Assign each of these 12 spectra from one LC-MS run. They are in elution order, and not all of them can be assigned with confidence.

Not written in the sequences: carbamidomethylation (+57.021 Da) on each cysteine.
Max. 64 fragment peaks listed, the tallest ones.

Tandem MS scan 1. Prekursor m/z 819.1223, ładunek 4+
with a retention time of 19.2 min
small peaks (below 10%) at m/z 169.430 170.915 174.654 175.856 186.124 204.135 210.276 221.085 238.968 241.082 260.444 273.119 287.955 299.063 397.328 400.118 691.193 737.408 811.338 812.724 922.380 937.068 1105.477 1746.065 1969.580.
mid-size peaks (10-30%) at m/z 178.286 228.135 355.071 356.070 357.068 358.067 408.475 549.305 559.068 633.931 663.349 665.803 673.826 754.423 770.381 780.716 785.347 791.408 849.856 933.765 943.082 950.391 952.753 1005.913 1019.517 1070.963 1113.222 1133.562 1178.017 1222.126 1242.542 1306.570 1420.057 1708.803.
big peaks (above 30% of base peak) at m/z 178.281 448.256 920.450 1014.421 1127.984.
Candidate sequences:
#1 GSGAKPGTNPETCSHCGGSGQLNVEQNTPFGK [highly likely]
Annotated peaks:
m/z 204.135: y2 +GK
m/z 448.256: y4 +PF
m/z 549.305: y5 +T
m/z 663.349: y6 +N
m/z 791.408: y7 +Q
m/z 920.450: y8 +E
m/z 1019.517: y9 +V
m/z 1133.562: y10 +N
m/z 273.119: b4
m/z 770.381: b9
m/z 849.856: b17^2
m/z 950.391: b20^2 +GSG
m/z 633.931: b20^3
m/z 1014.421: b21^2 +Q
m/z 1070.963: b22^2 +L
m/z 1127.984: b23^2 +N
m/z 785.347: b24^3 +V
m/z 186.124: y2-18
m/z 1005.913: b21-17^2
m/z 228.135: int LN

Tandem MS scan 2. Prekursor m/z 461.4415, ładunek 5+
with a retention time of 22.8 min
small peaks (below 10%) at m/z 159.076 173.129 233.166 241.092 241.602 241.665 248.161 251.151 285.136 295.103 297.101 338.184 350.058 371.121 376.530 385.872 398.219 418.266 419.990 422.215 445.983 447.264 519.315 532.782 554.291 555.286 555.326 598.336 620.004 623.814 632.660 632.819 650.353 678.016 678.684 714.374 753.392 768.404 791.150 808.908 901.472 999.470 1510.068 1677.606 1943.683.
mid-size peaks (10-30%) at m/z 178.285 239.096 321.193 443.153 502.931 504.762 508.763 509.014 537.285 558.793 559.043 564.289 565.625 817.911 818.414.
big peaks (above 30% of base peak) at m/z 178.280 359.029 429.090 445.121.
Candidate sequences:
#1 ASIHFIEAGIHPETSGHTGLTK [highly likely]
Annotated peaks:
m/z 248.161: y2 +TK
m/z 418.266: y4 +GL
m/z 519.315: y5 +T
m/z 901.472: y9
m/z 564.289: y11^2 +PE
m/z 376.530: y11^3
m/z 632.819: y12^2 +H
m/z 422.215: y12^3
m/z 753.392: y15^2 +AGI
m/z 817.911: y16^2 +E
m/z 678.016: y19^3 +HFI
m/z 159.076: b2 +AS
m/z 555.286: y11-18^2
m/z 623.814: y12-18^2
m/z 808.908: y16-18^2
m/z 768.404: parent^3
m/z 818.414: y16^2 isotope

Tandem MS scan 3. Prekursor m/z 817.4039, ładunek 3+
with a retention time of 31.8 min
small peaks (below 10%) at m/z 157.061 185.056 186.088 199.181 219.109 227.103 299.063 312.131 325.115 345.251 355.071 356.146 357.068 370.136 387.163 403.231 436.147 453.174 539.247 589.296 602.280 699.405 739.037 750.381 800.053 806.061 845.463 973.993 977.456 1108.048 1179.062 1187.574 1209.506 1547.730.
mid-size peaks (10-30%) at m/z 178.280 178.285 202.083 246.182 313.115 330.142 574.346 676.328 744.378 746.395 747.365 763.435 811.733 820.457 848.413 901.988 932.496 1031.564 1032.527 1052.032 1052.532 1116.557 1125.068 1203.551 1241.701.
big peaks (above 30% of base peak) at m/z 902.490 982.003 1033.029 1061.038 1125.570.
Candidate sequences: not identified

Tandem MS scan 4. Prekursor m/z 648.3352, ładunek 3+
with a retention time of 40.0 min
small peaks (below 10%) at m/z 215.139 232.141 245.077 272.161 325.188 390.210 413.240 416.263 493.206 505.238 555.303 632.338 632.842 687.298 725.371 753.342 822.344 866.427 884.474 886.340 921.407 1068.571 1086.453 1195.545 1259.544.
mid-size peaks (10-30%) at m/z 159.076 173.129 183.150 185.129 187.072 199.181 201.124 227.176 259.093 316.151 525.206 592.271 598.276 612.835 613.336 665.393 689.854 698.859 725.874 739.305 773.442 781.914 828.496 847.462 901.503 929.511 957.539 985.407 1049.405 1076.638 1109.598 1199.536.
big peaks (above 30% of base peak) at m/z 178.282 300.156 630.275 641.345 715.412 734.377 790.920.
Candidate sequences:
#1 GEILADGPSMEKGELALGR [highly likely]
Annotated peaks:
m/z 232.141: y2 +GR
m/z 416.263: y4 +AL
m/z 715.412: y7 +GEL
m/z 187.072: b2 +GE
m/z 300.156: b3 +I
m/z 413.240: b4 +L
m/z 159.076: a2
m/z 272.161: a3

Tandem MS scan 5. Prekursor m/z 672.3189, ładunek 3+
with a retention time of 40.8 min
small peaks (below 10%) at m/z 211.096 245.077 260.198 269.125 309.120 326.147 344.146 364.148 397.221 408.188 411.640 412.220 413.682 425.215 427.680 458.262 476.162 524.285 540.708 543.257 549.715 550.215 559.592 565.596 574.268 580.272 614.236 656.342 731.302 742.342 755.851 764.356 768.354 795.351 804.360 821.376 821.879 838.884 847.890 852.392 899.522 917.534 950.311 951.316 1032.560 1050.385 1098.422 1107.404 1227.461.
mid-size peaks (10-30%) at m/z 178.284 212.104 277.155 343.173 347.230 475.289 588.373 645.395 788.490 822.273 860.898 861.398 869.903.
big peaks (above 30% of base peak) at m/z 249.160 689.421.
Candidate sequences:
#1 EDTWTGMNYELGTEKIK [about even]
Annotated peaks:
m/z 260.198: y2 +IK
m/z 788.490: y7
m/z 917.534: y8 +E
m/z 245.077: b2 +ED
m/z 1098.422: b9
m/z 1227.461: b10 +E
m/z 899.522: y8-18

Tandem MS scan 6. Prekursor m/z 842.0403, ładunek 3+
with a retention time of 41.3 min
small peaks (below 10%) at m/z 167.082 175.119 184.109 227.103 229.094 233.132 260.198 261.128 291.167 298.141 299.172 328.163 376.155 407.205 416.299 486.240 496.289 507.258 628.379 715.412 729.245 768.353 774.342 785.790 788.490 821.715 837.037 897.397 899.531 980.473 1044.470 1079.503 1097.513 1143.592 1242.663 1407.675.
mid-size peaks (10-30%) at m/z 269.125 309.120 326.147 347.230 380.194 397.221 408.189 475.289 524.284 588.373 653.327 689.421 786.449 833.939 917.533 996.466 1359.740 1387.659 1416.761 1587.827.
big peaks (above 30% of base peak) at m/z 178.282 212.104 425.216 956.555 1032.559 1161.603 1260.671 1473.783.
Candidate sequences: no reliable match

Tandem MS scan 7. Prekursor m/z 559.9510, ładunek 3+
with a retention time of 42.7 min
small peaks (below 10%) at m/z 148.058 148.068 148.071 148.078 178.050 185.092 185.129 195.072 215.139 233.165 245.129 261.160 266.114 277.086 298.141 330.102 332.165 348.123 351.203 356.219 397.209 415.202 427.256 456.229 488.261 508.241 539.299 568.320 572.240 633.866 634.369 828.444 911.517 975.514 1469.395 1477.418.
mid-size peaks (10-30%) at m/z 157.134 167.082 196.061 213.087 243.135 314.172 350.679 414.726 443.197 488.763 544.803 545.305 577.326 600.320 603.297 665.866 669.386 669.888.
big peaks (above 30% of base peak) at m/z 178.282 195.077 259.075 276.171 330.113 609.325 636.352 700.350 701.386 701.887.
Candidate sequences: unassigned

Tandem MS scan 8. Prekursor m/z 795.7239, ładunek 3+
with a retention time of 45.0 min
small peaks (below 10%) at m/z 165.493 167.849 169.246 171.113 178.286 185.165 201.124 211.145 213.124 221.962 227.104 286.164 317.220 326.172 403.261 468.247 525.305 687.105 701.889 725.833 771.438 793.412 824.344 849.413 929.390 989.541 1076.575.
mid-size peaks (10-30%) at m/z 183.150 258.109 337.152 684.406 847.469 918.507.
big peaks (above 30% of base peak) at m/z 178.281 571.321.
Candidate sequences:
#1 EQPLPIDTGNDESAAYLPEAVR [highly likely]
Annotated peaks:
m/z 571.321: y5
m/z 286.164: y5^2
m/z 684.406: y6 +L
m/z 847.469: y7 +Y
m/z 918.507: y8 +A
m/z 989.541: y9 +A
m/z 1076.575: y10 +S
m/z 258.109: b2 +EQ
m/z 468.247: b4 +PL
m/z 793.412: b7 +PID
m/z 337.152: b3-18
m/z 171.113: int AV
m/z 183.150: int PL-28
m/z 211.145: int PL
m/z 227.104: int PE
m/z 326.172: int PID

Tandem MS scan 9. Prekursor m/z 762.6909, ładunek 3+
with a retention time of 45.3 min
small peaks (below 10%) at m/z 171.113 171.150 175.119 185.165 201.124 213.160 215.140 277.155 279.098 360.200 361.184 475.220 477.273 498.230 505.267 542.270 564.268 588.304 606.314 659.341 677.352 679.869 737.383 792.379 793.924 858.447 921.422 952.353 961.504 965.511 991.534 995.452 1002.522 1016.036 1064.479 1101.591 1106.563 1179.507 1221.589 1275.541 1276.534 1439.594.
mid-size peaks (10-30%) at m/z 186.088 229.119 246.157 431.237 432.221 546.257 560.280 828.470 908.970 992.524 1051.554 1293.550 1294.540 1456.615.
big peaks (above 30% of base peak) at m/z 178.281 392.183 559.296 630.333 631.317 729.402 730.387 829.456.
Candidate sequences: no confident match

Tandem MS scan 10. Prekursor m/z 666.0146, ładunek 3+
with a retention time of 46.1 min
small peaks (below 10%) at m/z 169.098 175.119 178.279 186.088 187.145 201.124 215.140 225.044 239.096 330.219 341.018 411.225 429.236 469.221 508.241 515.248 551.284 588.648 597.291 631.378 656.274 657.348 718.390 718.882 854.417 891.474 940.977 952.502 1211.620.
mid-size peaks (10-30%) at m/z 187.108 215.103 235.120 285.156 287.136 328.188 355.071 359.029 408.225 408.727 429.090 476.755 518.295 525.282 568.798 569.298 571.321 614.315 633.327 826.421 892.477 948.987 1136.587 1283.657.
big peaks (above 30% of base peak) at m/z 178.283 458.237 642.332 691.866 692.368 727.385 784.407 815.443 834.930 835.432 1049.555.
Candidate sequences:
#1 VDLTNAVFSPHPFLPGER [almost certain]
Annotated peaks:
m/z 175.119: y1 +R
m/z 458.237: y4 +PGE
m/z 571.321: y5 +L
m/z 718.390: y6 +F
m/z 815.443: y7 +P
m/z 408.225: y7^2
m/z 952.502: y8 +H
m/z 476.755: y8^2
m/z 1049.555: y9 +P
m/z 525.282: y9^2
m/z 1136.587: y10 +S
m/z 568.798: y10^2
m/z 1283.657: y11 +F
m/z 642.332: y11^2
m/z 691.866: y12^2 +V
m/z 727.385: y13^2 +A
m/z 784.407: y14^2 +N
m/z 834.930: y15^2 +T
m/z 891.474: y16^2 +L
m/z 948.987: y17^2 +D
m/z 215.103: b2 +VD
m/z 328.188: b3 +L
m/z 429.236: b4 +T
m/z 614.315: b6 +NA
m/z 287.136: y2-17
m/z 633.327: y11-18^2
m/z 826.421: y15-17^2
m/z 411.225: b4-18
m/z 597.291: b6-17
m/z 187.108: a2
m/z 186.088: int NA
m/z 187.145: int LT-28
m/z 215.140: int LT
m/z 235.120: int PH
m/z 285.156: int NAV
m/z 469.221: int FSPH
m/z 408.727: y7^2 isotope
m/z 569.298: y10^2 isotope
m/z 692.368: y12^2 isotope
m/z 835.432: y15^2 isotope

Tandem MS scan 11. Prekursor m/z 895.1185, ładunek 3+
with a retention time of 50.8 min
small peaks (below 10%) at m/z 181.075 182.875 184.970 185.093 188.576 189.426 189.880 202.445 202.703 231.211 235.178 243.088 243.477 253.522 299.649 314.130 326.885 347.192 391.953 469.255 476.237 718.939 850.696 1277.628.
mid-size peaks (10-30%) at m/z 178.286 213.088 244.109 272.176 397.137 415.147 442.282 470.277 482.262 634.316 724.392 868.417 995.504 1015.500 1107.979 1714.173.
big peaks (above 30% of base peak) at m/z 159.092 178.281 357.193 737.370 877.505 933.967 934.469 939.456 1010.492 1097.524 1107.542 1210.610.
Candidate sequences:
#1 LGWLPSYPTFNQNGIDLYKEAEK [highly likely]
Annotated peaks:
m/z 347.192: y3 +AEK
m/z 476.237: y4 +E
m/z 995.504: y8
m/z 933.967: y16^2
m/z 1015.500: y17^2 +Y
m/z 1107.542: y19^2 +PS
m/z 357.193: b3 +LGW
m/z 470.277: b4 +L
m/z 442.282: a4
m/z 159.092: imm. W
m/z 934.469: y16^2 isotope

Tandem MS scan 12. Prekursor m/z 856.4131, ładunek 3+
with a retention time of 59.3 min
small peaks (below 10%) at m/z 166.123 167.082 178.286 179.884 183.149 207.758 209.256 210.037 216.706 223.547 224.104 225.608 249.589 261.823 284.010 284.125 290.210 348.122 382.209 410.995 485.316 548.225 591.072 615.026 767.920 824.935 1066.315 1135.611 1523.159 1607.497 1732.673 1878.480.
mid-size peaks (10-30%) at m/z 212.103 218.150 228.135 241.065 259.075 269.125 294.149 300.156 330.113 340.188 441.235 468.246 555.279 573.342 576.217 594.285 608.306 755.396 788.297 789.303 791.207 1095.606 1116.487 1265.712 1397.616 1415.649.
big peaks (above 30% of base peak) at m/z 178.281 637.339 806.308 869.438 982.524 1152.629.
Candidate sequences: unknown

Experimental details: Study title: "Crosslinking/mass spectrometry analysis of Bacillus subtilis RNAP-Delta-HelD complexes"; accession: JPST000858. Crosslinking mass spectrometry was used to probe how binding of the delta subunit and HelD reshapes Bacillus subtilis RNA polymerase. RNAP purified from a helD/rpoE deletion strain was assembled alone, with delta, with HelD, or with both. Each complex was crosslinked with sulfo-SDA and analysed unfractionated and as size-exclusion fractions enriched for crosslinked peptides. Recorded for this sample: organism: Bacillus subtilis; material: purified RNA polymerase complex; genotype: RNAP from helD and rpoE (delta) deletion strain; treatment: delta added; extract: SEC-enriched crosslinked peptides; fraction: SEC fraction 7. The proteins had been digested by trypsin. Measured on Orbitrap Fusion Lumos.